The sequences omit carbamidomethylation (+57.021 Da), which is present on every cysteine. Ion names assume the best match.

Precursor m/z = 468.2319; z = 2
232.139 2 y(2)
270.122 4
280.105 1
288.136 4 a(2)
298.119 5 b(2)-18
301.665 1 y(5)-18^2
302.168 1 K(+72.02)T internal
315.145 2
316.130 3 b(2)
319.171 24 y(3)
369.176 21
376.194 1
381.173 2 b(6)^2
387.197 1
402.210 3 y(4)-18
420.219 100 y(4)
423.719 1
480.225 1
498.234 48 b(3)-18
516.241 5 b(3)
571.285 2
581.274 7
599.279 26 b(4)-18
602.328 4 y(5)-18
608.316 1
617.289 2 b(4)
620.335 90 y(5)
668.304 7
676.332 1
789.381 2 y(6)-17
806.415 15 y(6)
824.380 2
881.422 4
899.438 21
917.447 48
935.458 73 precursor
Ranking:
* EWK(+72.02)TSGR [fairly confident, 90%]
PTMs: lactylation on K3
Chemical formula: C40H62N12O14
Intensity explained: 76%
Bonds covered: 6 of 6
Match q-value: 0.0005
Organism: Mus musculus
Order taken from the database: none

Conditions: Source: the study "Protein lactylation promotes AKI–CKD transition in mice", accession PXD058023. Source organism: Mus musculus. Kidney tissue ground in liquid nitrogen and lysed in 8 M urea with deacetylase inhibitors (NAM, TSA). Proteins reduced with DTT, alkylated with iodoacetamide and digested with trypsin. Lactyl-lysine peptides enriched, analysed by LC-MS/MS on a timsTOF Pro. Sample conditions: material: kidney. Peptides were produced with trypsin as the protease. Analysis was carried out on timsTOF Pro. Processing: isotope clusters collapsed and converted to charge 1; other peaks left as measured.